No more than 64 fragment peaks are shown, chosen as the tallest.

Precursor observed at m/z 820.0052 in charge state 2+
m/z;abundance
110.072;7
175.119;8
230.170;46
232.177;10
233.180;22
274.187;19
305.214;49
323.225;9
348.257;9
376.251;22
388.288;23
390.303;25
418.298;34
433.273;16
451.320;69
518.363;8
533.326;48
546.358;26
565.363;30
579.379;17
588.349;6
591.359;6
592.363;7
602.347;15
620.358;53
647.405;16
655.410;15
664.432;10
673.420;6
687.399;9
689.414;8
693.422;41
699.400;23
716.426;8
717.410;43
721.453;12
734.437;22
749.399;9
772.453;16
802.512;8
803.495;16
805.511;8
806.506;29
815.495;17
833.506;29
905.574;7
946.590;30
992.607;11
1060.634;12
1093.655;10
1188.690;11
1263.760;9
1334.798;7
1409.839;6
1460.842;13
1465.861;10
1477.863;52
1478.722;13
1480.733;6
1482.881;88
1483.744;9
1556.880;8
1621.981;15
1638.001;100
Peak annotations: y1 = 451.320, y2 = 579.379, y3 = 693.422, y4 = 806.506, y5 = 905.574, y6 = 992.607, y7 = 1093.655, y9 = 1263.760, b1 = 376.251, b2 = 433.273, b3 = 546.358, b4 = 647.405, b5 = 734.437, b6 = 833.506, b7 = 946.590, b8 = 1060.634, b9 = 1188.690, b5-H2O = 716.426, b6-H2O = 815.495, a1 = 348.257, a3 = 518.363, a6 = 805.511, intact tag = 305.214
Best candidate: [+304.2071]-AGLTSVINQK[+304.2071]
Estimated confidence: very high
Mods: a TMTpro tag on the N-terminus and a TMTpro tag on K10 | Monoisotopic mass: 1637.9962 Da | Explained intensity: 35% | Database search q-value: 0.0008 | Neutral mass: 1637.996 Da | Cleavage: one end was not made by the enzyme

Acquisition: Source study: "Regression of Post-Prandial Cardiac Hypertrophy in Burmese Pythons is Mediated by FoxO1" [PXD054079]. Species of origin: Python bivittatus. Proteins were proteolysed with trypsin. The measurements were made on Q Exactive HF-X. Fragment m/z values are singly charged equivalents where a charge could be assigned, and as recorded otherwise.